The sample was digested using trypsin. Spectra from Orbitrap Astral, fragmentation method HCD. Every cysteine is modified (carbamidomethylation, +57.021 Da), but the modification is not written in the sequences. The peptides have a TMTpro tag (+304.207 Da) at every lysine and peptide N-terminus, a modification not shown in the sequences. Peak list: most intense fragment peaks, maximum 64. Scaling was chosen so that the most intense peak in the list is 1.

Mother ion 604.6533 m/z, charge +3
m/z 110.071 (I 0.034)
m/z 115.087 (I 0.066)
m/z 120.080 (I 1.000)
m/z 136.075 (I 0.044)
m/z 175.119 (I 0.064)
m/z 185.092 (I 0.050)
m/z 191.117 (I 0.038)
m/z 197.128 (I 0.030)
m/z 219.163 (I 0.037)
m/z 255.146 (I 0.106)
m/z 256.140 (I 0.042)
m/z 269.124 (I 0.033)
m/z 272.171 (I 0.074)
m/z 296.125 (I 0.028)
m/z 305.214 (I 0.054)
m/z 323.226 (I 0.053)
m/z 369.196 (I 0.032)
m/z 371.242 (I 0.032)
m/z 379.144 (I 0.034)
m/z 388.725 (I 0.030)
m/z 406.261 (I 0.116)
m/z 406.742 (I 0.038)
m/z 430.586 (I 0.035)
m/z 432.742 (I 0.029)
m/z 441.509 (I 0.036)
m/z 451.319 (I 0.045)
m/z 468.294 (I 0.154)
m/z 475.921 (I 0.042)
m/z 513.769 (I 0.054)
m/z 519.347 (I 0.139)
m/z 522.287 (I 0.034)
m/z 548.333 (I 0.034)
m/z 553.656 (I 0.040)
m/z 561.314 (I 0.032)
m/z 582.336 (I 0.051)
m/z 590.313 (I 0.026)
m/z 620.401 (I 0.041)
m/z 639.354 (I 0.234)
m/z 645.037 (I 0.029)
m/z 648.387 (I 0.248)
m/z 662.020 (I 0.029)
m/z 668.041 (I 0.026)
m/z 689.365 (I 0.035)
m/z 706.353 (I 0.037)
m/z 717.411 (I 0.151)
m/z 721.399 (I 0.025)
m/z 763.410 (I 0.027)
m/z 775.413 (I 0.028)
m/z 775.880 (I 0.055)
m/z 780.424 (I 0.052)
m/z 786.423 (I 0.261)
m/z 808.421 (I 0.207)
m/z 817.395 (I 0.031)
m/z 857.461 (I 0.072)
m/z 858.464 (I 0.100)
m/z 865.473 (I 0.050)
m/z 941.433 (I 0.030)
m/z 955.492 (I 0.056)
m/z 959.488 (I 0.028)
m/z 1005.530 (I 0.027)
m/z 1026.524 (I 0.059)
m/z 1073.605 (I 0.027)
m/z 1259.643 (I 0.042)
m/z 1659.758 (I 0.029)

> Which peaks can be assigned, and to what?
- 175.119: y(1)
- 272.171: y(2)
- 371.242: y(3)
- 468.294: y(4)
- 582.336: y(5)
- 639.354: y(6)
- 786.423: y(7)
- 857.461: y(8)
- 406.261: b(1)
- 519.347: b(2)
- 648.387: b(3)
- 808.421: b(4)
- 955.492: b(5)
- 1026.524: b(6)
- 255.146: y(2)-17
- 620.401: a(3)
- 780.424: a(4)
- 197.128: int. PV
- 269.124: int. GNP
- 379.144: int. CFA
- 120.080: imm(F)
- 305.214: tag ion

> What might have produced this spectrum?
1) TLECFAFGNPVPR	99%